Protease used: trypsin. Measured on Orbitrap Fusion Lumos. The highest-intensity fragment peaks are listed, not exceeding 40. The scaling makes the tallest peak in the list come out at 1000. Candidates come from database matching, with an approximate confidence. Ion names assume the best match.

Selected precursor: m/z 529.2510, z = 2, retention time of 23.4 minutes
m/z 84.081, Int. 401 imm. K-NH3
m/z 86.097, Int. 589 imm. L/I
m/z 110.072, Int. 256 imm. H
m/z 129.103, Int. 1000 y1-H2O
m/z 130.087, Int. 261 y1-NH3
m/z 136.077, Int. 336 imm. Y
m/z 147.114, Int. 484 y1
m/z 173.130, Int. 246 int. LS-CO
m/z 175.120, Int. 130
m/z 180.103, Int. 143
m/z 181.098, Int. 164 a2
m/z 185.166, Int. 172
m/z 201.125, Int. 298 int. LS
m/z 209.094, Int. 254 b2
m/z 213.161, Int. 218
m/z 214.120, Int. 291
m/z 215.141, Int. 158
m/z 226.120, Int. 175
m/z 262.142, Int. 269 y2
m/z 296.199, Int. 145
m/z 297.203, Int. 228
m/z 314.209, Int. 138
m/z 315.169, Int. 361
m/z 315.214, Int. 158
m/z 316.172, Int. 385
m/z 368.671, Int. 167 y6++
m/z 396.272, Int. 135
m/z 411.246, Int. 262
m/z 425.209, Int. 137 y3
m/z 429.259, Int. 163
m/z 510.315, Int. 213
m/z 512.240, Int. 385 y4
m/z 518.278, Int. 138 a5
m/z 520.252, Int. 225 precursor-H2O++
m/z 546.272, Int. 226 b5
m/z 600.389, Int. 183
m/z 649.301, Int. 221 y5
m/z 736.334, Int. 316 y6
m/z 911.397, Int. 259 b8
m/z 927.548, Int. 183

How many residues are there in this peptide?
It contains 9 residues.

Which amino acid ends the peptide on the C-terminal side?
Lysine, written K.

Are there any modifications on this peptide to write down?
Yes, namely cyclisation to pyroglutamate on the N-terminus.

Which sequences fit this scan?
(pyro)-QPLSHSYDK (almost certain)

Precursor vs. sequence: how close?
The error is -0.2 ppm relative to the theoretical m/z of 529.2511.

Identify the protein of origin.
alpha-L-fucosidase (D2S45_09540, A0A3R7XJW3), residues 420 to 428 (not unique: other genes encoding it, 9).